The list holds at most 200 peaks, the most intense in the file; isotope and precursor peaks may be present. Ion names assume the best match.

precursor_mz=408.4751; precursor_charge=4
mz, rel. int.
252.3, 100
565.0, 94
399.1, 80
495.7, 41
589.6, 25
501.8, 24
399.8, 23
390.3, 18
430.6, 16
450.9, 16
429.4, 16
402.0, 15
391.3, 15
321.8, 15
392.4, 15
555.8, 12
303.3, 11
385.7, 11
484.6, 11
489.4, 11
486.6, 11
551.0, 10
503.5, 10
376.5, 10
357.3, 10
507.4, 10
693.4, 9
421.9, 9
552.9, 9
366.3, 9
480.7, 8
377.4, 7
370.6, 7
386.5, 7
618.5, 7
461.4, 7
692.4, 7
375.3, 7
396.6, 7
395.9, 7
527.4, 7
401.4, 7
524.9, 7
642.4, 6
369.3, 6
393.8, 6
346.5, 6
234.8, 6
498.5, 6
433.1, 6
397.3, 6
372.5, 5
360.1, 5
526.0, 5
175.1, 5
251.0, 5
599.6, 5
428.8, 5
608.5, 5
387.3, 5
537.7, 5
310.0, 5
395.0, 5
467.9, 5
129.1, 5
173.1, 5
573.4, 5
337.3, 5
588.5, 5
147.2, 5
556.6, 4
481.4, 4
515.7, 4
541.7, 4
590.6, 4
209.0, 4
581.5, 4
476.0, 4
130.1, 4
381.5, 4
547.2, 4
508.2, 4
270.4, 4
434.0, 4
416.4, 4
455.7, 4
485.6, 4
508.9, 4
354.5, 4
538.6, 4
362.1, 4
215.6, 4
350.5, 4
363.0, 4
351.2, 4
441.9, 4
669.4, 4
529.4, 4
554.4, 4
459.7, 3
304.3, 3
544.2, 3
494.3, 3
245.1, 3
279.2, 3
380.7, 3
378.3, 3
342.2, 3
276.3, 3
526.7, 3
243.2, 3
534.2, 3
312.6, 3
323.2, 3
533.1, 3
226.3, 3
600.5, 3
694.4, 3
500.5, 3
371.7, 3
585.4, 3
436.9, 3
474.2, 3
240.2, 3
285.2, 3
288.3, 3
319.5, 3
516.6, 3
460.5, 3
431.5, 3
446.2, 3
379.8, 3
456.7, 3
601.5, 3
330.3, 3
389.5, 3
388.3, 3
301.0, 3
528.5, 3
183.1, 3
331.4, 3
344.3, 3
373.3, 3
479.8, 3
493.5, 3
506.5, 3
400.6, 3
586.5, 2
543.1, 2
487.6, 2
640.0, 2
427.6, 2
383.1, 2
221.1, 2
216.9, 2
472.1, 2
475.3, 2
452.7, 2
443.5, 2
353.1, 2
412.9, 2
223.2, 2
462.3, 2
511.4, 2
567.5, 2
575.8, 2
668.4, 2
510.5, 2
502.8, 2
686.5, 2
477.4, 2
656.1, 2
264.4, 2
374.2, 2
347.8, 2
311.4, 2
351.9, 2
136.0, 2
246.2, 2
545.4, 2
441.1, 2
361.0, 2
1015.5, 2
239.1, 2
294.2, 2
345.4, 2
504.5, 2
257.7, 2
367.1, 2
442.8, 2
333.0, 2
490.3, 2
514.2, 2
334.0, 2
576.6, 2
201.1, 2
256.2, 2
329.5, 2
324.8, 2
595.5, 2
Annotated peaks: {"147.2": "y1+", "252.3": "b5++", "357.3": "b7-H2O++ or y3-NH3+", "366.3": "b7++", "399.1": "b4-NH3+", "430.6": "b8++", "450.9": "y7++", "507.4": "y8++", "555.8": "y9-H2O++", "565.0": "y9++", "1015.5": "b9+"}
Likeliest peptide: EKSASDLQRELINK
Probability correct: 90%
Not ruled out: none
Modifications: none; Molecular formula: C68H119N21O25; Monoisotopic mass: 1629.8686 Da; Explained intensity: 28%; From protein: U5 small nuclear ribonucleoprotein 200 kDa helicase (CGI_10008584, K1QV13); Measured neutral mass: 1629.871 Da; Order not fixed by the main ion series: E1-S5, E10-N13

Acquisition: Organism: Magallana gigas. Gill mitochondria isolated; total proteins separated by 1D PAGE and in-gel trypsin digested (LTQ Orbitrap Classic), or phosphoproteins enriched with Pro-Q Diamond, short 1D PAGE cleanup, in-gel digestion, StageTips; C18 nanoLC, data-dependent CID MS/MS on LTQ Orbitrap Velos. Proteolysis: trypsin. Fragmentation mode: CID. MS2 resolution: low (0.5 m/z tolerance).